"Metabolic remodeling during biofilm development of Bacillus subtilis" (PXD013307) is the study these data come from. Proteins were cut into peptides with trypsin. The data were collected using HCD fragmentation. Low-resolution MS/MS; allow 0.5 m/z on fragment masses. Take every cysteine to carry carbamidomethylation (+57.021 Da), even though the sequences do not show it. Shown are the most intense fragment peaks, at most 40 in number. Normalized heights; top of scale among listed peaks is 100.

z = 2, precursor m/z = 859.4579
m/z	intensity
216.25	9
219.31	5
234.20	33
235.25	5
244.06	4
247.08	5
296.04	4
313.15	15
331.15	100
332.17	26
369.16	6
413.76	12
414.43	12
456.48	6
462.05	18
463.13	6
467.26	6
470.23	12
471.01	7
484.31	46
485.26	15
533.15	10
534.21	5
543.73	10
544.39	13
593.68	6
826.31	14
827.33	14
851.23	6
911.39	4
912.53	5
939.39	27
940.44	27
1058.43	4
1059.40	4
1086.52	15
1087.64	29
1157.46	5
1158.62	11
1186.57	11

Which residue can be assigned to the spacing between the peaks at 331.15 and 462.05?
They sit 130.90 apart, and that matches methionine (M) (residue mass 131.04).

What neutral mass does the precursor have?
Evaluating 2 × (m/z − 1.00728) gives 1716.901 Da.

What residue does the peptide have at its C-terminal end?
K = lysine.

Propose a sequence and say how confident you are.
RVIDGNNGLFVAMPSK
Match confidence: 99%

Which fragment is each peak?
234.20 (y2); 331.15 (y3); 462.05 (y4); 533.15 (y5); 369.16 (b3); 484.31 (b4); 826.31 (b8); 413.76 (b8²⁺); 939.39 (b9); 470.23 (b9²⁺); 1086.52 (b10); 543.73 (b10²⁺); 313.15 (y3-H2O); 467.26 (b4-NH3); 911.39 (a9); 1058.43 (a10); 463.13 (y4+i); 485.26 (b4+i)

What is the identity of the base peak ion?
At m/z 331.15: y3, corresponding to the last 3 residues (PSK), charge 1+.